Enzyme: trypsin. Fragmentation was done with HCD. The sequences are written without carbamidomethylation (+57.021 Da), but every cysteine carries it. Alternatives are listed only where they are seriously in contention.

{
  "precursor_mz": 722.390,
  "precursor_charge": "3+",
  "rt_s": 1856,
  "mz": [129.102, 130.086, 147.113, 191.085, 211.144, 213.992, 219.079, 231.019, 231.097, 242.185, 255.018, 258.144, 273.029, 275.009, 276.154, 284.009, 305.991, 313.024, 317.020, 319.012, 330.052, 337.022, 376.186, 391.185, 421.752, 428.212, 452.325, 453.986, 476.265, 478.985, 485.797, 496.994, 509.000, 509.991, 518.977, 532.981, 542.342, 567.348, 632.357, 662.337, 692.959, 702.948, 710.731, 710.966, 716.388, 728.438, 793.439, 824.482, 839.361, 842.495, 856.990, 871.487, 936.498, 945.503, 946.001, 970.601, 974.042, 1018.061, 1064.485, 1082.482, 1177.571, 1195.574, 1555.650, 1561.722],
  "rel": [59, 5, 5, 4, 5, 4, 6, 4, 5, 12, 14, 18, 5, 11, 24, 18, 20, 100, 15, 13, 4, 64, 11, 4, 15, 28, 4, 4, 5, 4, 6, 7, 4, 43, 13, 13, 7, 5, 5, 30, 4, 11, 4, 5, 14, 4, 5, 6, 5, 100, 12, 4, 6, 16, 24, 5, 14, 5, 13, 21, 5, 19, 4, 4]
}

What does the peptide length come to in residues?
Residue count: 18.

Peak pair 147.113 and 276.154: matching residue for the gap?
A gap of 129.041 fits glutamate (E), residue mass 129.043.

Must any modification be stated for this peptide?
Modifications to report: none.

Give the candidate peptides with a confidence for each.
{"MSSFKEEKDIKPIIKDEK": "99%"}

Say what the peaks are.
* 147.11 = y1
* 276.15 = y2
* 391.19 = y3
* 632.36 = y5
* 842.50 = y7
* 421.75 = y7++
* 970.60 = y8
* 485.80 = y8++
* 542.34 = y9++
* 856.99 = y14++
* 974.04 = y16++
* 219.08 = b2
* 839.36 = b7
* 1082.48 = b9
* 1195.57 = b10
* 662.34 = b11++
* 945.50 = b16++
* 129.10 = y1-H2O
* 130.09 = y1-NH3
* 258.14 = y2-H2O
* 824.48 = y7-H2O
* 1064.49 = b9-H2O
* 1177.57 = b10-H2O
* 936.50 = b16-H2O++
* 191.09 = a2
* 716.39 = precursor-H2O+++
* 452.33 = internal IKPI
* 567.35 = internal PIIKD
* 946.00 = b16++ isotope

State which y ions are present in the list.
y1, y2, y3, y5, y7, y8, y9, y14 and y16.